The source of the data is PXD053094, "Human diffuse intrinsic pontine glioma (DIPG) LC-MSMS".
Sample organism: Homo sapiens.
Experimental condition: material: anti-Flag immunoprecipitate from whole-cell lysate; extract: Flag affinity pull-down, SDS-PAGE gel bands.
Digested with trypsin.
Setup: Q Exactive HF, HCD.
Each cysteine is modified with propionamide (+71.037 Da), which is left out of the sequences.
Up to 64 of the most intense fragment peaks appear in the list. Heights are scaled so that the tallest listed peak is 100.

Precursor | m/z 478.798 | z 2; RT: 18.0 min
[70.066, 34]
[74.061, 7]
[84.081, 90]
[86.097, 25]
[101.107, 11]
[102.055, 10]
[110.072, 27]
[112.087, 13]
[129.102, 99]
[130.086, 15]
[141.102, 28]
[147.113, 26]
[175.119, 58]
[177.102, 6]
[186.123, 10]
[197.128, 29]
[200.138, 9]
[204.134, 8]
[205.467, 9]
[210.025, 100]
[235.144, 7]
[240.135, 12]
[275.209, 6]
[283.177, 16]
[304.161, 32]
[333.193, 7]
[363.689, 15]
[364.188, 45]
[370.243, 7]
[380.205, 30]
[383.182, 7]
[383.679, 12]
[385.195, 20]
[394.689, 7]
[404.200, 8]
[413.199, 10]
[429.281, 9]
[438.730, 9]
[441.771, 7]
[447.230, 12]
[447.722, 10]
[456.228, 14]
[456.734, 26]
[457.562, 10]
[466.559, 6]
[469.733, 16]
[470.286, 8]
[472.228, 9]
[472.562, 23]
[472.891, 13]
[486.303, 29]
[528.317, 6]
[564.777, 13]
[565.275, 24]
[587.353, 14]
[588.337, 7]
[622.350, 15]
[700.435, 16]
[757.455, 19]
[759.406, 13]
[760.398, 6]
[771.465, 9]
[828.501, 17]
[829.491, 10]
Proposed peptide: no peptide assigned
Observed mass: 955.581 Da